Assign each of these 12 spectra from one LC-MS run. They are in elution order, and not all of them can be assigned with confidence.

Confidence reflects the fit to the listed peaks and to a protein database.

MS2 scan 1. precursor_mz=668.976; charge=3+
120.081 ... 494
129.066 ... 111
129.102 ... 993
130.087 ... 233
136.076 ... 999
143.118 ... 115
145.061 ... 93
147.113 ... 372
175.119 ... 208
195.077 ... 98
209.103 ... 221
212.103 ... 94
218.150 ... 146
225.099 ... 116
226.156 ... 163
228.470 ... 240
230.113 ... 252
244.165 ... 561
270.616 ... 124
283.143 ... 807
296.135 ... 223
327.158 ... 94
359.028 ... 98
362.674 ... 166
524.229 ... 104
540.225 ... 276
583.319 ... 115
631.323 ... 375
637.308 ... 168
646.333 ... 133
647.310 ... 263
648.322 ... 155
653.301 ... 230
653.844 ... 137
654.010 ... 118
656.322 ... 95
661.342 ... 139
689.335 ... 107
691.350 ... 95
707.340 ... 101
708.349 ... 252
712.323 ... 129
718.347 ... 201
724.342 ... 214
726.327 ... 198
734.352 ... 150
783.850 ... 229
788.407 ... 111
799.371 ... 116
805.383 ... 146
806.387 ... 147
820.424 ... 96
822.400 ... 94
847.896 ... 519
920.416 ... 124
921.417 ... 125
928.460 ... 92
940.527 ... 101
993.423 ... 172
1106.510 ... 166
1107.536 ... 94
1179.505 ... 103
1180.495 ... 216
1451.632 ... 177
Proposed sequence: YFPACKKM[+15.9949]ECPFYHPK
P(correct): 90%
Not ruled out: none in contention
Fragment assignments: immonium Y (136.08) | y1-18 (129.10) | a2 (283.14) | y2 (244.17) | y14^2 (847.90) | immonium F (120.08) | y1 (147.11) | y1-17 (130.09) | y2-18 (226.16) | y15^2 (921.42) | y13^2 (799.37) | y6 (788.41) | b7-18 (820.42) | y5 (691.35)
Another precursor seems to contribute: AHSPM[+15.9949]IAVGSDDSSPNAMAK (3+, m/z 667.97): b2 (209.10) | y2 (218.15) | b3 (296.14) | b5 (540.23) | y6 (631.32) | b6 (653.30) | b7 (724.34) | y8 (805.38) | y9 (920.42)

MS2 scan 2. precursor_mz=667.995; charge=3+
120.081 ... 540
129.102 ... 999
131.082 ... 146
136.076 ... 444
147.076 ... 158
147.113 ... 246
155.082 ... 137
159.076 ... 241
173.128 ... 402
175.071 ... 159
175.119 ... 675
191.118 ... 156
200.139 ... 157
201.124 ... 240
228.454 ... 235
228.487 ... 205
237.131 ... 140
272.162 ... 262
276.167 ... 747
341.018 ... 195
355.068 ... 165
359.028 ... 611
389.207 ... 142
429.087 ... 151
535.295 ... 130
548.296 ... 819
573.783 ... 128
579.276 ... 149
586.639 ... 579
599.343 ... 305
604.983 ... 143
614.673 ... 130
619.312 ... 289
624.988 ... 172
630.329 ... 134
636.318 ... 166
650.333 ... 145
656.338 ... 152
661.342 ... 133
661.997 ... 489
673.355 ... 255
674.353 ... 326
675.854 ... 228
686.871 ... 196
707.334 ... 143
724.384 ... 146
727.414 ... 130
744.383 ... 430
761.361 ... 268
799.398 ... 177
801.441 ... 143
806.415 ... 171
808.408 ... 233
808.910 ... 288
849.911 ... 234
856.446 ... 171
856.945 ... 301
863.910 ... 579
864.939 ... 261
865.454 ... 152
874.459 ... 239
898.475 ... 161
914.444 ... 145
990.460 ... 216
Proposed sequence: EDDNRILRPWQSSETR
P(correct): 99%
Not ruled out: none in contention
Fragment assignments: y13^3 (548.30) | y2 (276.17) | y1 (175.12) | b14^2 (863.91) | y14^3 (586.64) | p-18^3 (662.00) | y8 (990.46) | y11^2 (686.87) | b13^2 (799.40) | y5 (579.28) | b15^2 (914.44) | y6 (707.33) | y10^2 (630.33) | y9^2 (573.78)

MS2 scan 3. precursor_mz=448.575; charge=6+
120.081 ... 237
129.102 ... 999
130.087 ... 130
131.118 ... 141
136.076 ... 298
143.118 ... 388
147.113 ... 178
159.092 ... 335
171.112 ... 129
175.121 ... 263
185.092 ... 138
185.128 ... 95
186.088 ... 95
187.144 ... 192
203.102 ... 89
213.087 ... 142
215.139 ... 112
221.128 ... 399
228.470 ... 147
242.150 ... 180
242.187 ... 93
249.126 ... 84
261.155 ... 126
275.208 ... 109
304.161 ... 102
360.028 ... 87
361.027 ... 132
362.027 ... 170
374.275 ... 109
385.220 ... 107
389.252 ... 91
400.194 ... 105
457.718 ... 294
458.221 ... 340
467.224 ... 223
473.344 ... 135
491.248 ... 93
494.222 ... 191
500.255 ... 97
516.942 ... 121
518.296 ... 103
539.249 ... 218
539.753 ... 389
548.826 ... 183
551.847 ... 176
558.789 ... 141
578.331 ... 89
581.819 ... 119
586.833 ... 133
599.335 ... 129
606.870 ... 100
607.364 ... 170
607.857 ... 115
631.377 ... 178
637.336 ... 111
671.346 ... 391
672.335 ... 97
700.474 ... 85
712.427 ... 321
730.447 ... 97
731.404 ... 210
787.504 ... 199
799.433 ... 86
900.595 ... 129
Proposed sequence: LTLKGGAAVDPDSGLEHSAHVLEKGGK
P(correct): 90%
Not ruled out: none in contention
Fragment assignments: y1-18 (129.10) | b8 (712.43) | a2 (187.14) | y1 (147.11) | y6 (631.38) | y1-17 (130.09) | y3 (261.16) | y15^3 (516.94) | y11^2 (581.82) | b2 (215.14) | y12-18^2 (637.34) | y5 (518.30) | y7 (730.45) | y4 (389.25)

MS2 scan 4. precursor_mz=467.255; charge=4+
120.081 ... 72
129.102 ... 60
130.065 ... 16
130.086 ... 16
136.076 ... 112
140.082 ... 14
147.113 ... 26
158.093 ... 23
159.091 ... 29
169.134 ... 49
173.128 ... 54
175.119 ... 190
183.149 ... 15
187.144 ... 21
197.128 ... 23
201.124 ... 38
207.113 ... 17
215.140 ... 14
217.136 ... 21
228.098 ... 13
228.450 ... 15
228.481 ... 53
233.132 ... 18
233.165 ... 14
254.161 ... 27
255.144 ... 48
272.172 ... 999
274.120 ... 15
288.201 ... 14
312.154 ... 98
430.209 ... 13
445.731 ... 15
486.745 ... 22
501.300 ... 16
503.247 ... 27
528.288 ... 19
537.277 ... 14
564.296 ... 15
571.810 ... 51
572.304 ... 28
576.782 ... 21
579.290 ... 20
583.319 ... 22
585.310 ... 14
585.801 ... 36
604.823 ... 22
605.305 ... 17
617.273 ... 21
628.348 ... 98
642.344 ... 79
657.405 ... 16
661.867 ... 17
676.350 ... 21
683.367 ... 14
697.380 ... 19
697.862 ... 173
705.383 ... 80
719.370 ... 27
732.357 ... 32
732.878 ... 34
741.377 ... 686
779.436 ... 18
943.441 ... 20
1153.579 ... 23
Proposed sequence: ISWTRGDRTPLPVDPR
P(correct): 90%
Not ruled out: none in contention
Fragment assignments: y2 (272.17) | y1 (175.12) | internal-PVD (312.15) | b11^2 (642.34) | a2 (173.13) | internal-PV-28 (169.13) | y2-17 (255.14) | b2 (201.12) | b10^2 (585.80) | immonium W (159.09) | y2-18 (254.16) | y1-17 (158.09) | internal-PV (197.13) | b10-17 (1153.58) | y5 (583.32) | internal-SW (274.12) | b6-18 (683.37) | b9^2 (537.28)

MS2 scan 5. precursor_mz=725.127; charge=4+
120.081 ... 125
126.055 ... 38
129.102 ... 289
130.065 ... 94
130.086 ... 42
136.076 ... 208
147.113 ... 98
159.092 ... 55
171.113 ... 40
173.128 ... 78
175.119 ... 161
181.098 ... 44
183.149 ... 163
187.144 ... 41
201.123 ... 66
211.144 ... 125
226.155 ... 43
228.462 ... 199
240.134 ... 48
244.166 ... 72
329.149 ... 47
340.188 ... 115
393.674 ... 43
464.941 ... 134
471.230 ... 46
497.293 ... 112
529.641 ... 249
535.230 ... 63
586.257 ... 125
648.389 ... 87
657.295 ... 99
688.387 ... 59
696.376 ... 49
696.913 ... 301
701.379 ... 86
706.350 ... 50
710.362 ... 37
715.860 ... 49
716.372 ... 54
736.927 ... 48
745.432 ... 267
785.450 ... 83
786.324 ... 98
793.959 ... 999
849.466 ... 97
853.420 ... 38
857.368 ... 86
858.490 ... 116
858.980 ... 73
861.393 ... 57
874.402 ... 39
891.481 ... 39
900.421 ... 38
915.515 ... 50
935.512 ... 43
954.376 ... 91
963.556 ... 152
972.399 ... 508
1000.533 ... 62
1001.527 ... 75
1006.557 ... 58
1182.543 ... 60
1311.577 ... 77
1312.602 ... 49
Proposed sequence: REGAGDAEADPLEPPPPQQQLGLSLRR
P(correct): 99%
Not ruled out: none in contention
Fragment assignments: y14^2 (793.96) | b10 (972.40) | y12^2 (696.91) | y13^2 (745.43) | y14^3 (529.64) | internal-PL-28 (183.15) | y1 (175.12) | y17^2 (963.56) | y12^3 (464.94) | internal-PL (211.14) | b6 (586.26) | y15^2 (858.49) | internal-PLE (340.19) | y13^3 (497.29) | b7 (657.30) | b8 (786.32) | y15-18^2 (849.47) | b10-18 (954.38) | y11^2 (648.39) | b9 (857.37) | y14-17^2 (785.45) | internal-LS-28 (173.13) | b13 (1311.58) | internal-LS (201.12) | b11^2 (535.23) | b12 (1182.54) | y12-17^2 (688.39) | y13-17^2 (736.93) | b7^2 (329.15) | b5 (471.23) | b8^2 (393.67) | internal-LG (171.11)

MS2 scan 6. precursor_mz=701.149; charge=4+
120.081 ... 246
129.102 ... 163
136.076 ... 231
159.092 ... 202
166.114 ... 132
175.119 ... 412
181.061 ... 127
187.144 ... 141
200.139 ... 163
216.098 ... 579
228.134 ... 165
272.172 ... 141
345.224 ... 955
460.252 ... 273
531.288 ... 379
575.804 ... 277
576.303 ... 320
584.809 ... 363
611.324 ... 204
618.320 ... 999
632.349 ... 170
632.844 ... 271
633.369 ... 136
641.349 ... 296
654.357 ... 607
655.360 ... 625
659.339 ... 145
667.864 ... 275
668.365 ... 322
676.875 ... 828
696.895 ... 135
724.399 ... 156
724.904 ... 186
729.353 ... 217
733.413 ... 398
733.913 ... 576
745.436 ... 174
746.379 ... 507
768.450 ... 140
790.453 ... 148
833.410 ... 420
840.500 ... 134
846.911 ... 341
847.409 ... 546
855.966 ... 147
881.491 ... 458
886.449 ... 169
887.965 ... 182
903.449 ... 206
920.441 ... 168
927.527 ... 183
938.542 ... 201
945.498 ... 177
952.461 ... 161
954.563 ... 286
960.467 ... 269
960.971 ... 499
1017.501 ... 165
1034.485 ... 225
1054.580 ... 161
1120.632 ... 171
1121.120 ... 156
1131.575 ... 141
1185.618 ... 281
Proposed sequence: LTRLLQDSLGGSAHSILIANIAPERR
P(correct): 90%
Not ruled out: none in contention
Fragment assignments: y17^2 (881.49) | y1 (175.12) | y5-17 (611.32) | b18^2 (938.54) | b8 (927.53) | y13^2 (745.44) | a2 (187.14) | p-17^4 (696.90) | b7 (840.50) | y2^2 (166.11)

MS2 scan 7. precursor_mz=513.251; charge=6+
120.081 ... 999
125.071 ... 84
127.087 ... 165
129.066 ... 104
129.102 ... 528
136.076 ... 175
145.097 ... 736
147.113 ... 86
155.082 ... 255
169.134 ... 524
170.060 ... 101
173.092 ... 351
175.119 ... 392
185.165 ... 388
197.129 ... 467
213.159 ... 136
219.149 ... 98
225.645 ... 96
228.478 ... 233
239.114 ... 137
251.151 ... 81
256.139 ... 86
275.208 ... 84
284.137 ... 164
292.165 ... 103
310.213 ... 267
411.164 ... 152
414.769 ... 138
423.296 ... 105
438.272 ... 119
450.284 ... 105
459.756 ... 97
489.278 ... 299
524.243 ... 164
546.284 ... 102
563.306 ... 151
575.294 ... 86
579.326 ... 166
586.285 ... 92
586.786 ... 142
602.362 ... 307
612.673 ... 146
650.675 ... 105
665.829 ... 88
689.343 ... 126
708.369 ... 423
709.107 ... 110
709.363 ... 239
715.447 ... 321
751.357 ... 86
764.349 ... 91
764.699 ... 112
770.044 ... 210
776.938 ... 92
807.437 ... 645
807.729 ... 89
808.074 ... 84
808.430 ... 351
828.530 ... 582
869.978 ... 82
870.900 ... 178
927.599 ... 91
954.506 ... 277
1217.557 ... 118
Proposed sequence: ATAGDTHLGGEDFDNRLVNHFVEEFKR
P(correct): 90%
Not ruled out: none in contention
Fragment assignments: immonium F (120.08) | a2 (145.10) | y6 (807.44) | y5 (708.37) | y1 (175.12) | b2 (173.09) | y7 (954.51) | b2-18 (155.08) | y19^3 (770.04) | y4 (579.33) | internal-GDTH (411.16) | y13^3 (563.31) | y3 (450.28) | y15^3 (650.68) | y8^2 (546.28) | y3^2 (225.65)

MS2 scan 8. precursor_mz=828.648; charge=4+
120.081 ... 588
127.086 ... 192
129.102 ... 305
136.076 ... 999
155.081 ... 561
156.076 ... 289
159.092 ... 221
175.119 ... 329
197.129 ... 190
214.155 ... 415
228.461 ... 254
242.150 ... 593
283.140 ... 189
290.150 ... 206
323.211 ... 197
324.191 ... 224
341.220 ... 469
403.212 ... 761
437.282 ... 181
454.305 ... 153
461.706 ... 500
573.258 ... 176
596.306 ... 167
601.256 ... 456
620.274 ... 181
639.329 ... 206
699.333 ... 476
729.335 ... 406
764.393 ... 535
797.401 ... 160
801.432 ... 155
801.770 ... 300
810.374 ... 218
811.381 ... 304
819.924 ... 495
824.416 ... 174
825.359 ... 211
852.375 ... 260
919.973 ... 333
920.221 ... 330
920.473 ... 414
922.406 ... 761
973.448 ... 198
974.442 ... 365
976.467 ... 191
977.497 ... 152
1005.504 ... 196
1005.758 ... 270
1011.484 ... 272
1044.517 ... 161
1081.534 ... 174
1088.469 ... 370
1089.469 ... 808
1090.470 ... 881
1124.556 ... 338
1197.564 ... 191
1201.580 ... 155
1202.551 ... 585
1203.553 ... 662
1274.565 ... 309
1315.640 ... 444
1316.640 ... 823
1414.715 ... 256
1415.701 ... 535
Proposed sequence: NAPPFLEDPSQLPPKDGTPAPGYPSYQQYH
P(correct): 60%
Not ruled out: anything else - 40%
Fragment assignments: immonium Y (136.08) | y7 (922.41) | immonium F (120.08) | y7^2 (461.71) | y1 (156.08) | y6 (825.36) | b3 (283.14) | y10^2 (620.27)
Another precursor seems to contribute: QLVLIDYGDQYTAR (2+, m/z 827.93): y1 (175.12) | b2 (242.15) | b3 (341.22) | b4 (454.31) | y7 (810.37) | y9 (1088.47)

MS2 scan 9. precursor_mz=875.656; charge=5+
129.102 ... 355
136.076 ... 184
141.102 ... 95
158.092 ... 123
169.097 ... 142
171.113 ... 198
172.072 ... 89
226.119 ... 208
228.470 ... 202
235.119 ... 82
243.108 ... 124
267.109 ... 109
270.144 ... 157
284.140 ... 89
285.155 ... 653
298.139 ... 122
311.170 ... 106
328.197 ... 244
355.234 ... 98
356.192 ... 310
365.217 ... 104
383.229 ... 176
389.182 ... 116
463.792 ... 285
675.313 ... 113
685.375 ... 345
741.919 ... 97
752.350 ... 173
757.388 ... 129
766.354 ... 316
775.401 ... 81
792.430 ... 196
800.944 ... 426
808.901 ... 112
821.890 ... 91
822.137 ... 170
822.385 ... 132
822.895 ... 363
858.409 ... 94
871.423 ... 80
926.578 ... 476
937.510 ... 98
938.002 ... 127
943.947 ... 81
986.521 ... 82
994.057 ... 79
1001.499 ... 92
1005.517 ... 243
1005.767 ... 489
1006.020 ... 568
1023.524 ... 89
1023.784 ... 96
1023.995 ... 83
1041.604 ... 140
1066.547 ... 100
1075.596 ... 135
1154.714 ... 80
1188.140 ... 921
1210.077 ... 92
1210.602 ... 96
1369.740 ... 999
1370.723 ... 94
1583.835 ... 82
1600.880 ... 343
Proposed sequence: LGNAPAEVDEEGKDINPHIPQYISSVPWYIDPSKRPTLK
P(correct): 90%
Not ruled out: none in contention
Fragment assignments: y20^2 (1188.14) | b3 (285.16) | y8 (926.58) | y13^2 (800.94) | y1-18 (129.10) | y13 (1600.88) | b4 (356.19) | y8^2 (463.79) | a4 (328.20) | b2 (171.11) | y20^3 (792.43) | immonium Y (136.08) | y9 (1041.60) | internal-GNA (243.11) | internal-PAE (298.14) | internal-PQY (389.18) | internal-PWYID (675.31) | y16^2 (937.51) | b18^2 (943.95) | y17^2 (994.06)

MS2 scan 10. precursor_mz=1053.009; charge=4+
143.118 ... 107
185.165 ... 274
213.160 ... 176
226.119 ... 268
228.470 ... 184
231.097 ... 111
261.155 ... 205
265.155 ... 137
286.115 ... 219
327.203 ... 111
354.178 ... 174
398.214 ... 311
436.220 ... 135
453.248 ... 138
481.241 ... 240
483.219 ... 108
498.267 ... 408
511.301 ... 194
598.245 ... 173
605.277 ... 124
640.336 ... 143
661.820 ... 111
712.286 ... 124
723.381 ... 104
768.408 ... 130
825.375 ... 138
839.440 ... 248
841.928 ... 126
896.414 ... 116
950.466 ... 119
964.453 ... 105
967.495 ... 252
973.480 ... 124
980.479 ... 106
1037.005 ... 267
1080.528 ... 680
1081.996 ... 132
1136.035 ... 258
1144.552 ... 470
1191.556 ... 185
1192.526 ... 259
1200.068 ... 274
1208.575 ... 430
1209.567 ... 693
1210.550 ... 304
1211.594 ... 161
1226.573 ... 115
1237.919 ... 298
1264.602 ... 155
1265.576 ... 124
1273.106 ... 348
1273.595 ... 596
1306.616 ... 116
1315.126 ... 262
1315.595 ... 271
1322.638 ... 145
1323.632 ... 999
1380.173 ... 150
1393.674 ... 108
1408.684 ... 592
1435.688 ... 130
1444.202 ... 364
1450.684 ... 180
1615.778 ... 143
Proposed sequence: VLNGNPQQEDGGLAGITEQQSGAFDRWEMIQAQELHNK
P(correct): 99%
Not ruled out: none in contention
Fragment assignments: y22^2 (1323.63) | b12 (1209.57) | y18^2 (1080.53) | y24^2 (1408.68) | y19^2 (1144.55) | y20^2 (1208.58) | b5 (498.27) | y25^2 (1444.20) | y21^2 (1273.11) | y3 (398.21) | y33^3 (1237.92) | a2 (185.17) | y20-17^2 (1200.07) | internal-PQ (226.12) | y17^2 (1037.01) | y22-17^2 (1315.13) | b12-17 (1192.53) | y19-17^2 (1136.04) | y8 (967.50) | y7 (839.44) | b5-17 (481.24) | internal-NGN (286.12) | y2 (261.16) | y4 (511.30) | b12-18 (1191.56) | b15 (1450.68) | b2 (213.16) | internal-PQQ (354.18) | internal-PQQED (598.25) | y21-17^2 (1264.60) | y23^2 (1380.17) | b13 (1322.64) | y5 (640.34) | y25-17^2 (1435.69) | y6 (768.41) | y13^2 (841.93) | y8-17 (950.47) | internal-TE (231.10) | b3 (327.20) | y11-18^2 (661.82) | b14 (1393.67) | internal-PQQE (483.22) | b9 (980.48) | y15-17^2 (964.45) | b7 (723.38)

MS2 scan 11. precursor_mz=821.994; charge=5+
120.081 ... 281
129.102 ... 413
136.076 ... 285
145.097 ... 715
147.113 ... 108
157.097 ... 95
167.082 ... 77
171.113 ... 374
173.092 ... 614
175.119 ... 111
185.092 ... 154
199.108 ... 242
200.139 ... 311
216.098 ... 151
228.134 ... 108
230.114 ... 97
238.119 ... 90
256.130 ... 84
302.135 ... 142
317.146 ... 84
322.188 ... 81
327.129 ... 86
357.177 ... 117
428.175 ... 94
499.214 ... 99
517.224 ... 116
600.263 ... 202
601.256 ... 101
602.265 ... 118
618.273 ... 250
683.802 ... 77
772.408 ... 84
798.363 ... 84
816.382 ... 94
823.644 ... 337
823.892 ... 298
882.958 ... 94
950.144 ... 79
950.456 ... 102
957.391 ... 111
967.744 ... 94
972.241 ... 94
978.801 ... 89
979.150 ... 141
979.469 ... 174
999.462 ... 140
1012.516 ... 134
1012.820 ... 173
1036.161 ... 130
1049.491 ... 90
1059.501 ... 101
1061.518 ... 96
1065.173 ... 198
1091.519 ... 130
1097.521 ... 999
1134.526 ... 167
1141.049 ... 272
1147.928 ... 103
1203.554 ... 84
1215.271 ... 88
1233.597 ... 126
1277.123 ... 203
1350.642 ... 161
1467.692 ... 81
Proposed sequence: TAESQTPTPSATSFFSGKSPVTTLLECM[+15.9949]HKLGNSCEFR
P(correct): 90%
Not ruled out: none in contention
Fragment assignments: y19^2 (1097.52) | a2 (145.10) | b2 (173.09) | internal-LG (171.11) | immonium F (120.08) | y20^2 (1141.05) | b6 (618.27) | internal-TP (199.11) | y23^2 (1277.12) | b6-18 (600.26) | y29^3 (1065.17) | y24^2 (1350.64) | internal-PS (185.09) | internal-SQ (216.10) | b3 (302.14) | y17^2 (999.46) | y28^3 (1036.16) | y22^2 (1233.60) | internal-TPSA (357.18) | b5 (517.22) | y1 (175.12) | b5-18 (499.21) | internal-QT (230.11) | internal-PS-28 (157.10) | b8 (816.38) | internal-PSA-18 (238.12) | y26^3 (978.80) | internal-SQT (317.15) | b8-18 (798.36) | internal-PSA (256.13) | y26^2 (1467.69) | y2 (322.19) | internal-PS-18 (167.08)

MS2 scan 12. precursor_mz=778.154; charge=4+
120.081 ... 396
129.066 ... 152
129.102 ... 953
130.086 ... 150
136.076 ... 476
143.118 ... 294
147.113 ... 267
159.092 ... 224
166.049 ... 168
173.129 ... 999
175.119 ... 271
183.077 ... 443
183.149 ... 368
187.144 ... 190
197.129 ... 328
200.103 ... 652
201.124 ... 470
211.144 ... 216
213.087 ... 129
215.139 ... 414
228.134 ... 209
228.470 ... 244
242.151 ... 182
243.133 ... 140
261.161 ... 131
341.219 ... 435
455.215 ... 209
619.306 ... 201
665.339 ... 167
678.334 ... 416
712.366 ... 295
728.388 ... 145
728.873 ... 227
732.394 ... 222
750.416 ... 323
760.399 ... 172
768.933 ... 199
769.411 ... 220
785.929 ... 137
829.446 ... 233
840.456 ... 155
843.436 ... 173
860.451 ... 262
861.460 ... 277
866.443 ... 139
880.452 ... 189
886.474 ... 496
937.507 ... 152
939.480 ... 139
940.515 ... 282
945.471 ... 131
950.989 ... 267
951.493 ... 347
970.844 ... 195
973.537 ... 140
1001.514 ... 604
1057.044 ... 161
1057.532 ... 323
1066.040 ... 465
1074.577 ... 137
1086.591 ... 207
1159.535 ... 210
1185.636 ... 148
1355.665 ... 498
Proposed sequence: AQPLEDLAGLKELFQTPVCTDKPTTHEK
P(correct): 90%
Not ruled out: none in contention
Fragment assignments: y1-18 (129.10) | b2 (200.10) | y12 (1355.67) | b2-17 (183.08) | y12^2 (678.33) | immonium F (120.08) | y6 (712.37) | y1 (147.11) | y13^2 (728.87) | y10 (1159.54) | internal-PLED (455.22) | y26^3 (970.84) | internal-LAG (242.15) | y27^4 (760.40) | y7 (840.46) | y1-17 (130.09) | b26^3 (945.47)

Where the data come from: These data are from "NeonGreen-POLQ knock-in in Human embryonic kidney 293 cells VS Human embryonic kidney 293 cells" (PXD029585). Sample source (organism): Homo sapiens. Experimental condition: strain: HEK-293T; material: nuclear extract; extract: mNeonGreen-Trap immunoprecipitation. enzyme=trypsin. The instrument was Orbitrap Exploris 480, and the fragmentation method was HCD.